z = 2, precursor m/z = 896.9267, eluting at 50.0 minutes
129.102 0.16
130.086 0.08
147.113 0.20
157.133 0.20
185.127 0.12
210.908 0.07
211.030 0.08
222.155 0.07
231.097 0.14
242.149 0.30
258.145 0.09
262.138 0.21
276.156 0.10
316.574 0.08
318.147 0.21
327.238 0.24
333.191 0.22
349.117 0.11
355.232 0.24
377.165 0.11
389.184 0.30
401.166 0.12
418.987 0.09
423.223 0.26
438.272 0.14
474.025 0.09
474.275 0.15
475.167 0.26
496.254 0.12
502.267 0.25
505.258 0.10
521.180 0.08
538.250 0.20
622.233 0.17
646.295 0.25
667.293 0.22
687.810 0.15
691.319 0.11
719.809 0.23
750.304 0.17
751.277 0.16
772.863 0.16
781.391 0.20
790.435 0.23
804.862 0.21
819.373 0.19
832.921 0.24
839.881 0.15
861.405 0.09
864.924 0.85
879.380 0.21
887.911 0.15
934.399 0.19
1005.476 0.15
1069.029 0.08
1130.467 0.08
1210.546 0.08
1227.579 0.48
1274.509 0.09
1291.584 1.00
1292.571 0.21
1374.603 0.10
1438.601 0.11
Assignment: AIGLM[Oxidation]PM[Oxidation]IDQGEKDDK
Estimated confidence: 99%
Modifications: oxidation on M5 and oxidation on M7; Explained intensity: 58%; Cleavages seen: 12 of 15; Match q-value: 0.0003; Order not shown by the fragments: P6-I8, G11-E12
Annotated peaks: 129.102 y1-H2O; 130.086 y1-NH3; 147.113 y1; 157.133 a2; 185.127 b2; 242.149 b3; 262.138 y2; 318.147 int(GLM[Oxidation]); 327.238 a4; 355.232 b4; 377.165 y3; 438.272 b5-CH4SO; 474.275 a5; 502.267 b5; 505.258 y4; 646.295 y11(2+); 687.810 y12-CH4SO(2+); 691.319 y6; 719.809 y12(2+); 772.863 y14-CH4SO(2+); 804.862 y14(2+); 819.373 y7; 861.405 y15(2+); 864.924 p-CH4SO(2+); 887.911 p-H2O(2+); 934.399 y8; 1227.579 y11-CH4SO; 1291.584 y11; 1438.601 y12

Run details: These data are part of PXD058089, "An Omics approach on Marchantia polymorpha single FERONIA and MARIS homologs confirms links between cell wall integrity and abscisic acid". organism=Marchantia polymorpha. Sample details: run type: fraction series; material: thallus with rhizoids; pooled conditions: Tak-1, Tak-2, Mpfer-1, Mpmri-1; extract: strong cation exchange fractionation; fraction: SCX fraction 5. Protease used: trypsin. MS/MS on Q Exactive Plus, fragmentation by HCD.